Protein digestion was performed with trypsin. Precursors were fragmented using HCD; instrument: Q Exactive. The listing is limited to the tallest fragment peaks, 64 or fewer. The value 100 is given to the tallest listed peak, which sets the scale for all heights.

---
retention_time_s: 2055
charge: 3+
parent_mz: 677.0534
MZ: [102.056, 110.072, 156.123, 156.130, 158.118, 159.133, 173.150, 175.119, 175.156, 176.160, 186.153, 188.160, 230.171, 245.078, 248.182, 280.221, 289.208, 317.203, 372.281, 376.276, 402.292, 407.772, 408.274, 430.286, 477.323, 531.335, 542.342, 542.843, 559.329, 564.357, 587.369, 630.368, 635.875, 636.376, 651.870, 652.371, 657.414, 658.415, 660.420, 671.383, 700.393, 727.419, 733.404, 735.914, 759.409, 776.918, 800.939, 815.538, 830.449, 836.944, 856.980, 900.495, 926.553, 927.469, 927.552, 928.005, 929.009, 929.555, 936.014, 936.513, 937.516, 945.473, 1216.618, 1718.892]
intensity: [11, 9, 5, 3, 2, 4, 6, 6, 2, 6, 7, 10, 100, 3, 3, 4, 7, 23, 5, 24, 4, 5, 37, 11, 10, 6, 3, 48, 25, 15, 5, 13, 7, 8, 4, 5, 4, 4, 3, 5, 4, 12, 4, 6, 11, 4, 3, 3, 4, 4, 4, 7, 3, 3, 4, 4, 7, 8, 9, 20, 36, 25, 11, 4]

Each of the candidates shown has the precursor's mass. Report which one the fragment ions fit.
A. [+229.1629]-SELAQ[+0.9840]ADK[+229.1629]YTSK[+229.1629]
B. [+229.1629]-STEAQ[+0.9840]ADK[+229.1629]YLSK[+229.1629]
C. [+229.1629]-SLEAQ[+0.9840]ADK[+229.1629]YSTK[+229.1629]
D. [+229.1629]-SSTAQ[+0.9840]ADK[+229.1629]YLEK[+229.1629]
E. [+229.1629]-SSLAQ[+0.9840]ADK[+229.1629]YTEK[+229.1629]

It is C, [+229.1629]-SLEAQ[+0.9840]ADK[+229.1629]YSTK[+229.1629]. Matched ions (b and y): 16 for A, 3 for B, 19 for C, 4 for D and 3 for E.

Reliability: high, 99%
Peak assignments: 376.28 y1, 477.32 y2, 564.36 y3, 727.42 y4, 542.84 y5²⁺, 635.88 y7²⁺, 700.39 y8²⁺, 735.91 y9²⁺, 856.98 y11²⁺, 317.20 b1, 430.29 b2, 559.33 b3, 630.37 b4, 759.41 b5, 830.45 b6, 945.47 b7, 651.87 b8²⁺, 733.40 b9²⁺, 776.92 b10²⁺, 927.47 b7-H2O, 289.21 a1, 402.29 a2, 531.34 a3, 671.38 precursor-NH3³⁺, 102.06 imm(E), 230.17 tag ion, 636.38 y7²⁺+i, 652.37 b8²⁺+i